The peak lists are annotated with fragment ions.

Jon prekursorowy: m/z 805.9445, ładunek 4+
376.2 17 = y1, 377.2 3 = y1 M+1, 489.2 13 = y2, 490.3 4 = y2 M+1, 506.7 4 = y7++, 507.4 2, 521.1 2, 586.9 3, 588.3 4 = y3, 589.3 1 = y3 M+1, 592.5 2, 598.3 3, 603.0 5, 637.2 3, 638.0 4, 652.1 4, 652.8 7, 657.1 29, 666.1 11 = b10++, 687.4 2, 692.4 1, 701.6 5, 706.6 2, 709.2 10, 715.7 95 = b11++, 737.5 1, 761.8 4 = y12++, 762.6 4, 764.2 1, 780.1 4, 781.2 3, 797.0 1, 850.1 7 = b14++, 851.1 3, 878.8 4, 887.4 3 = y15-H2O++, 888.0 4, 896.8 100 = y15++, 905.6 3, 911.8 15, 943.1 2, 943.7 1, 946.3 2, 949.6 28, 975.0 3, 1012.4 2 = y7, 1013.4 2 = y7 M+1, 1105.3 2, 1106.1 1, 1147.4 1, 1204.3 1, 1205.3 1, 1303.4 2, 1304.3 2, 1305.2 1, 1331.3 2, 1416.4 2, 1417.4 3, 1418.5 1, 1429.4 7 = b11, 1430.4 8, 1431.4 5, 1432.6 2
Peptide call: [TMT6plex]-TFITSDFMTGVPATPGNEIPVEVVLK[TMT6plex]
Confidence in the match: probable
Modifications: a TMT 6/10/11-plex tag on the N-terminus and a TMT 6/10/11-plex tag on K26
Theoretical neutral mass: 3219.7507 Da
Share of listed intensity explained: 58%
Organism: Mus musculus
Measured neutral mass: 3219.749 Da
Stretches of unproven order: T1-G10, P12-T14, P15-I19, P20-V23

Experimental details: Sample from Mus musculus. The proteins were cleaved with trypsin. Fragmentation by CID. Fragment masses are of low resolution, good to about 0.5 m/z.